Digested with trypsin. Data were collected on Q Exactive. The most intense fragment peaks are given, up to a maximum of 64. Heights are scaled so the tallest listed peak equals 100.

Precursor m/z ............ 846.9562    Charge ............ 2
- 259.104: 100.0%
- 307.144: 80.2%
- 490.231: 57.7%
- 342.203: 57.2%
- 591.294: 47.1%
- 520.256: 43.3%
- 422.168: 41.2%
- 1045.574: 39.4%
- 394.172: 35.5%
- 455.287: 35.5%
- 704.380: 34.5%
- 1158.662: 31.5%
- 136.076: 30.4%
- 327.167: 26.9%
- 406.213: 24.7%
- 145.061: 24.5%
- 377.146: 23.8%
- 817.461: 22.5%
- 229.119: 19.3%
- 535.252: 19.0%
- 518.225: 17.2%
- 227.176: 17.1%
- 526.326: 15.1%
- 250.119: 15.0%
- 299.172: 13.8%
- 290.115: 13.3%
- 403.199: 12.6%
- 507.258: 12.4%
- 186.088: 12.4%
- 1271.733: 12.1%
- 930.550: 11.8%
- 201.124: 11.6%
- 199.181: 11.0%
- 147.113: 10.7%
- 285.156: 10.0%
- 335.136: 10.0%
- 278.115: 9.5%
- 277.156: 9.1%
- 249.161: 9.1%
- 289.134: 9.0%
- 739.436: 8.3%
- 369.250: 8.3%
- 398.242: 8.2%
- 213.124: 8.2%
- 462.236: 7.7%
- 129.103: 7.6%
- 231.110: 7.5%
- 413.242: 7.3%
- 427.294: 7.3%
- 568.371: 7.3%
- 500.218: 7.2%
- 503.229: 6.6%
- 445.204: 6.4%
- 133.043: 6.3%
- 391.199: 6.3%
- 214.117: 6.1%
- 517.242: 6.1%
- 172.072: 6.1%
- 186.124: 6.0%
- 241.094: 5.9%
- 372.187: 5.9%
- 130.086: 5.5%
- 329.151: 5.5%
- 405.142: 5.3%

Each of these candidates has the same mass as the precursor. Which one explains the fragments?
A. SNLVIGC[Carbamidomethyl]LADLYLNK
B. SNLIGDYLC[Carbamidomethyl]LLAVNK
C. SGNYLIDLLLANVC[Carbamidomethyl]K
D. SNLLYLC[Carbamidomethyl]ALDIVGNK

The answer is C, SGNYLIDLLLANVC[Carbamidomethyl]K.

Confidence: confident
Fragment matches:
129.103,y1-H2O
130.086,y1-NH3
133.043,immonium C(cam)
136.076,immonium Y
145.061,b2
147.113,y1
172.072,internal GN
186.088,internal AN
186.124,internal NV-CO
199.181,internal LI-CO
201.124,internal ID-CO
214.117,internal NV
227.176,internal LI
229.119,internal ID
231.110,a3
241.094,b3-H2O
249.161,internal YL-CO
250.119,internal NY-CO
259.104,b3
277.156,internal YL
278.115,internal NY
285.156,internal ANV
289.134,y2-H2O
290.115,y2-NH3
299.172,internal LAN
307.144,y2
335.136,internal GNY
342.203,internal LID
391.199,internal NYL
394.172,a4
398.242,internal LANV
405.142,b4-NH3
406.213,y3
422.168,b4
455.287,internal LIDL
503.229,y4-NH3
507.258,a5
517.242,b5-H2O
518.225,b5-NH3
520.256,y4
535.252,b5
591.294,y5
704.380,y6
817.461,y7
930.550,y8
1045.574,y9
1158.662,y10
1271.733,y11